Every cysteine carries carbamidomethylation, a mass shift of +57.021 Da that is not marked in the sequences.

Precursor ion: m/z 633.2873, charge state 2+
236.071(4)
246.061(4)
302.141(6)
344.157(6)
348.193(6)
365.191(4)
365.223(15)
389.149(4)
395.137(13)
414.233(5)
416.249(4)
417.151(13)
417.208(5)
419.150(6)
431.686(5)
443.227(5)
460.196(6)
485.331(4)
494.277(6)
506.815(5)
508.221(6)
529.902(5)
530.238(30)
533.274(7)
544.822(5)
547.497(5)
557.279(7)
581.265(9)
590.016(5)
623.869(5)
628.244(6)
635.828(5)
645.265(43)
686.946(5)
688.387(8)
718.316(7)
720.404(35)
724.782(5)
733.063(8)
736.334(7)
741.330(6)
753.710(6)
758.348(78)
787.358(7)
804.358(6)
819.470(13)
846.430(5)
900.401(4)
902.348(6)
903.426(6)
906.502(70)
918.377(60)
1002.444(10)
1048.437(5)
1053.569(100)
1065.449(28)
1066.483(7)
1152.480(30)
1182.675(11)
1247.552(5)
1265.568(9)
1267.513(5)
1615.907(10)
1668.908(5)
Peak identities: y6+ 758.348, y7+ 918.377, y5+ 645.265, y4+ 530.238, y9+ 1152.480, y8+ 1065.449, internal-SFC 395.137, y3+ 417.151, y5-CH4SO+ 581.265, prec+ 1265.568, b6-H2O+ 718.316, b6+ 736.334, y5-NH3+ 628.244, b3+ 348.193, b4+ 508.221, y6-NH3+ 741.330, internal-CLD 389.149, internal-IHN 365.191
Interpretation: ISFCLDIHNM(ox) (99%)
PTMs: oxidation on M10 | Calculated monoisotopic mass: 1264.5580 Da | Mass error: +1.6 ppm | Share of listed intensity explained: 43% | From protein: 26S proteasome non-ATPase regulatory subunit 3 (Psmd3, P14685) | Taxon: Mus musculus | Peptide ends: one end was not made by the enzyme

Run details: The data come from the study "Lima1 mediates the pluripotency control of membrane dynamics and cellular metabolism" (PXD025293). Taxon: Mus musculus. Protease used: trypsin. Spectra from timsTOF Pro. These are deconvoluted peaks, so an ion of higher charge, the precursor included, can appear at its 1+ m/z.